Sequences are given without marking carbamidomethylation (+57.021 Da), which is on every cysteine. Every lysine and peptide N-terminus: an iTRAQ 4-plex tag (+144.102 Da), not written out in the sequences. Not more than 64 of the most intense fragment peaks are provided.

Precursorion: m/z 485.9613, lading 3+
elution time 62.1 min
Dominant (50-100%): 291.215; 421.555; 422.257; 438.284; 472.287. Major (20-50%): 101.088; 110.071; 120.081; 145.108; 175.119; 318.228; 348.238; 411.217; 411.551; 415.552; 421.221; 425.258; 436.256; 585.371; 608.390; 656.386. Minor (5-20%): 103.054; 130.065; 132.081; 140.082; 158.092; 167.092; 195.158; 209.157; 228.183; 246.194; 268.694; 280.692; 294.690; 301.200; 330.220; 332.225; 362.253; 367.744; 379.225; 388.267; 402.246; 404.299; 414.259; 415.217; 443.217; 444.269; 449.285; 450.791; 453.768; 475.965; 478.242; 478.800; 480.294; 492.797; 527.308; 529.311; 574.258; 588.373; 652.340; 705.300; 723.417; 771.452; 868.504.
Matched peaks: y1 +R (175.119); y4 +SLP (472.287); y5 +I (585.371); y6 +W (771.452); y7 +P (868.504); b3 +GNK (588.373); b3++ (294.690); b5++ +PW (436.256); b6++ +I (492.797); y1-NH3 (158.092); b7-H2O++ (527.308); whole tag (145.108)
Peptide call: GNKPWISLPR - 0.99
Modified residues: only the fixed ones
Formula: C62[13C]6H110N18[15N]2O15
Calculated monoisotopic mass: 1454.8602 Da
Precursor mass error: +1.3 ppm
Backbone bonds with an ion: 5 of 9
Observed mass: 1454.862 Da

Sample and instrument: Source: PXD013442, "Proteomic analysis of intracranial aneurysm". The biological source of the sample is Homo sapiens. The study examines the proteomic basis of intracranial aneurysm formation, rupture and subsequent cerebral vasospasm. Pooled brain vessel tissue and serum from three patient subgroups with intracranial aneurysm and a control group without cerebrovascular disorder were compared by iTRAQ labelling, with each run holding all four groups. Sample details: material: brain vessel tissue; groups in itraq mix: control and three intracranial aneurysm subgroups (pooled). Protein cleavage by trypsin. The instrument was LTQ Orbitrap, and the fragmentation method was HCD.